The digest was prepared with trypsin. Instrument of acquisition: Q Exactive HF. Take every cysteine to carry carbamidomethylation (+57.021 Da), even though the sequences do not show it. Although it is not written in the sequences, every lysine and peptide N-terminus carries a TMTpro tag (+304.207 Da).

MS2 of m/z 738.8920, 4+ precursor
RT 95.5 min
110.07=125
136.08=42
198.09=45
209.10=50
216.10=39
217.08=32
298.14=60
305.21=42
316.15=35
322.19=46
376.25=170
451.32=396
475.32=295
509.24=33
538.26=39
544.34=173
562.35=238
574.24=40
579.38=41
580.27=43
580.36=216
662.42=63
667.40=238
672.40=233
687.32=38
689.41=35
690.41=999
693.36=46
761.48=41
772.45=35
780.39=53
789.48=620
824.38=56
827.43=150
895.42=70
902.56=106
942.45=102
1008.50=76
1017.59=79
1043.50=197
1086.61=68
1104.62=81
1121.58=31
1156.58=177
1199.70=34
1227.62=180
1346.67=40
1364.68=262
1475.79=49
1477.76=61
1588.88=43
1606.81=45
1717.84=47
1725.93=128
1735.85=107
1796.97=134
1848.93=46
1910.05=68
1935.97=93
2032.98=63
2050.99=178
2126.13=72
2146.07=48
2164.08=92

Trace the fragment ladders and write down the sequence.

With m/z 738.8920 and charge 4+, the precursor has a neutral mass of 2951.539 Da.

Start at 19.018 (water plus a proton) and follow the y series from the C-terminus:
y1 451.32: +432.30 = K(+304.21)
y2 580.36: +129.04 = E
y3 667.40: +87.04 = S
y4 827.43: +160.03 = C(+57.02)
y5 942.45: +115.02 = D
y6 1043.50: +101.05 = T
y7 1156.58: +113.08 = L/I
y8 1227.62: +71.04 = A
y9 1364.68: +137.06 = H
y10 1477.76: +113.08 = L/I
y11 1606.81: +129.05 = E
y12 1735.85: +129.04 = E
y13 1848.93: +113.08 = L/I
y14 1935.97: +87.04 = S
y15 2050.99: +115.02 = D
y16 2164.08: +113.09 = L/I
Last y ion to whole peptide (MH+): 788.47 = a gap that this step does not resolve

Series: b; read from: N-terminus; start: a proton (1.007):
b1 376.25: +375.24 = A with the terminal +304.21
b2 475.32: +99.07 = V
b3 562.35: +87.03 = S
b4 690.41: +128.06 = Q
b5 789.48: +99.07 = V
b6 902.56: +113.08 = L/I
b7 1017.59: +115.03 = D
b8 1104.62: +87.03 = S
b? 1475.79: +371.17 = a gap that this step does not resolve
b? 1588.88: +113.09 = L/I
b? 1725.93: +137.05 = H
b? 1796.97: +71.04 = A
b? 1910.05: +113.08 = L/I
b? 2126.13: +216.08 = a gap, perhaps D + T, or E + S

With a calculated mass of 2951.541 Da, AVSQVLDSLEEIHALTDCSEK is the matched peptide. Telling L from I takes more than these masses.

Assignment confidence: confident
What each peak is:
110.07 → immonium H
198.09 → internal SQ-H2O
209.10 → internal HA
216.10 → internal SQ
217.08 → internal TD
298.14 → internal LDS-H2O
305.21 → intact tag
316.15 → internal LDS
322.19 → internal IHA
376.25 → b1
451.32 → y1
475.32 → b2
509.24 → internal EEIH
544.34 → b3-H2O
562.35 → b3
580.36 → y2
662.42 → a4
667.40 → y3
672.40 → b4-H2O
690.41 → b4
761.48 → a5
772.45 → b5-NH3
789.48 → b5
827.43 → y4
902.56 → b6
942.45 → y5
1017.59 → b7
1043.50 → y6
1086.61 → b8-H2O
1104.62 → b8
1156.58 → y7
1199.70 → b9-H2O
1227.62 → y8
1346.67 → y9-H2O
1364.68 → y9
1475.79 → b11
1477.76 → y10
1588.88 → b12
1606.81 → y11
1717.84 → y12-H2O
1725.93 → b13
1735.85 → y12
1796.97 → b14
1848.93 → y13
1910.05 → b15
1935.97 → y14
2032.98 → y15-H2O
2050.99 → y15
2126.13 → b17
2146.07 → y16-H2O
2164.08 → y16